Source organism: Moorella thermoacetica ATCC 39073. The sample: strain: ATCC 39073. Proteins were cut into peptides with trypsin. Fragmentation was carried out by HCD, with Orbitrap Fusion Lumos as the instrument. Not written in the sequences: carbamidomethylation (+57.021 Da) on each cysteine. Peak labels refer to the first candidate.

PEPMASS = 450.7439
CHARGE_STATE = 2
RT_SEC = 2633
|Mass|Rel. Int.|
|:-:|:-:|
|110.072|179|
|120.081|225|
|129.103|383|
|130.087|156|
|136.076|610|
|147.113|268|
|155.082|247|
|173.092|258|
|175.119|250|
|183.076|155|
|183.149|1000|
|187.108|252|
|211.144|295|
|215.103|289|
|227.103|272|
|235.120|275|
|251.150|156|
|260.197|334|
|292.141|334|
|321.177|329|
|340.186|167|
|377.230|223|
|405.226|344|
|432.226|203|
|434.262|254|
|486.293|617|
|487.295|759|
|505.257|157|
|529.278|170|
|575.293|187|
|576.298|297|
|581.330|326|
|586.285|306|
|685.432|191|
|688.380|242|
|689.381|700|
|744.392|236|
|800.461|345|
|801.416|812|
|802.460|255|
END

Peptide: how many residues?
It contains 8 residues.

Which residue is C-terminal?
Lysine (K)

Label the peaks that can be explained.
801.416	y7
136.076	Imm-Y
129.103	a2
321.177	y3
581.330	y5
147.113	y1
434.262	y4
744.392	y6
120.081	Imm-F
130.087	y1-NH3

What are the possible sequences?
VGYFLSSK
Chance of being right: 99%

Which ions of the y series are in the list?
y1, y3, y4, y5, y6 and y7.

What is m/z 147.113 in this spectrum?
The peak at m/z 147.113 is the ion y1, which here means the last residue (K), charge 1+.

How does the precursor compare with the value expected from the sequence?
m/z calculated: 450.7449. Resulting error: -2.2 ppm.